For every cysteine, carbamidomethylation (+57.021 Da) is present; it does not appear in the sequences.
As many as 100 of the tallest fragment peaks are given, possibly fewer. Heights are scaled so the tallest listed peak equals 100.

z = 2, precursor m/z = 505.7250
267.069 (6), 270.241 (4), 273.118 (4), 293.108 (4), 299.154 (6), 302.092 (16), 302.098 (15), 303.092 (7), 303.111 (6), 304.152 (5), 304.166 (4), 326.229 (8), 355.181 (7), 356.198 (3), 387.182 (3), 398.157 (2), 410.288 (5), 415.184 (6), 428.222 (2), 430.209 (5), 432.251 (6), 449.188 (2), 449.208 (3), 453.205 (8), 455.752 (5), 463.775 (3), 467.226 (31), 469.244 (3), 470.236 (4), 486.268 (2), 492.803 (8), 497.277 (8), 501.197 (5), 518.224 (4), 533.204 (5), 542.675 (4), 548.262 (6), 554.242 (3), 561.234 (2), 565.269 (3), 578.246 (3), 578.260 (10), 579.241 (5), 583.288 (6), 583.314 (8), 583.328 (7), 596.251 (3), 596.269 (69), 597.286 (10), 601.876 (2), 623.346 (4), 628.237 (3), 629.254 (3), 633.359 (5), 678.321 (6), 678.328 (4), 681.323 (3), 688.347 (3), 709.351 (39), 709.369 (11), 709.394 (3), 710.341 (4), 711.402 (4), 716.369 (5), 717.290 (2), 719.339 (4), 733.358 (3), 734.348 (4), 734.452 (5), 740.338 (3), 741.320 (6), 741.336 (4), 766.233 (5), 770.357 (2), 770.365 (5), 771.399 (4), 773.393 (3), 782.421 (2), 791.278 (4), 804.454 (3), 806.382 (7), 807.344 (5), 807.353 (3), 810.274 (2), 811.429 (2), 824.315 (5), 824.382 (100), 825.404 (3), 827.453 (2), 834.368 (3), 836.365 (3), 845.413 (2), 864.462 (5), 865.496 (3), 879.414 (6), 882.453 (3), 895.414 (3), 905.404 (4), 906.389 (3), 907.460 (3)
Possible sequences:
#1 DADIEYER [high]
PTMs: none
Calculated monoisotopic mass: 1009.4353 Da
Error: +0.2 ppm
Share of listed intensity explained: 43%
Bond coverage: 6 of 7
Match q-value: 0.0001
Measured neutral mass: 1009.435 Da
Order taken from the database: E7-R8
Ions assigned:
m/z 304.166: y2
m/z 467.226: y3
m/z 596.269: y4
m/z 709.351: y5
m/z 355.181: y5^2+
m/z 824.382: y6
m/z 895.414: y7
m/z 302.098: b3
m/z 415.184: b4
m/z 578.260: y4-18
m/z 579.241: y4-17
m/z 807.353: y6-17

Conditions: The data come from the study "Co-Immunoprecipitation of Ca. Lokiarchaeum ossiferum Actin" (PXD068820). Derived from Candidatus Lokiarchaeum ossiferum. The sample: material: formaldehyde-crosslinked cell lysate; treatment: anti-Lokiactin antibody pull-down; extract: immunoprecipitation, on-bead digest. The protease here was trypsin. Spectra from timsTOF HT.